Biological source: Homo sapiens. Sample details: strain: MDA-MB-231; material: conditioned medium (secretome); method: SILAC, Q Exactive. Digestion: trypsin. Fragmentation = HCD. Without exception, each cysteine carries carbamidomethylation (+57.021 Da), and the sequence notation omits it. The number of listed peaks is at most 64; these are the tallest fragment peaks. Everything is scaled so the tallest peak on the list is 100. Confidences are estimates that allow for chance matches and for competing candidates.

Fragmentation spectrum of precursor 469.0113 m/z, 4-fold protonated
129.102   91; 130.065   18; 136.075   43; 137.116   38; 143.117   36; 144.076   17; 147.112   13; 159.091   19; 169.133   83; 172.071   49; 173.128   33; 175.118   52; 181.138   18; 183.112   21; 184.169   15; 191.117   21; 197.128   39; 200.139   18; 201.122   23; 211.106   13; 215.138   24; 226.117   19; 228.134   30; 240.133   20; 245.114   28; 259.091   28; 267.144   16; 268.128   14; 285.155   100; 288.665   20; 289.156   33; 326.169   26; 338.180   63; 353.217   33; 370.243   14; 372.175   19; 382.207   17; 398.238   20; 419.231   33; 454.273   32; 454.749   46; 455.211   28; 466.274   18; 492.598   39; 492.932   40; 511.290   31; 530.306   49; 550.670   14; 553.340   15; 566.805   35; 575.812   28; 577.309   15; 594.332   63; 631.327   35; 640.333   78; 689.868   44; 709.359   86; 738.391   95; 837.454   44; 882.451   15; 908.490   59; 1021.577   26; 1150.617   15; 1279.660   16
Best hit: INGIPVEELAKDQKYR, probability 99%
Modified residues: none | Formula: C83H137N23O26 | Calculated mass: 1872.0105 Da | Precursor mass error: +3.0 ppm | Intensity explained: 72% | Source protein: Neural cell adhesion molecule L1 (L1CAM, P32004) | Taxon: Homo sapiens | Neutral mass: 1872.016 Da | Order taken from the database: I1-N2
Ions assigned:
mz,ion
136.075,Y immonium
144.076,internal NG-CO
169.133,internal PV-CO
172.071,internal NG
175.118,y1
197.128,internal PV
200.139,a2
211.106,b2-NH3
228.134,b2
259.091,internal EE
267.144,b3-H2O
268.128,b3-NH3
285.155,b3
289.156,y4-NH3++
326.169,internal PVE
338.180,y2
370.243,a4
372.175,internal EEL
382.207,internal NGIP
398.238,b4
419.231,y6++
454.749,y7++
455.211,internal PVEE
466.274,y3
492.598,y12+++
492.932,y12+++ iso1
511.290,y8++
566.805,y9-H2O++
575.812,y9++
577.309,y4-NH3
594.332,y4
631.327,y10-H2O++
640.333,y10++
689.868,y11++
709.359,y5
738.391,y12++
837.454,y6
908.490,y7
1021.577,y8
1150.617,y9
1279.660,y10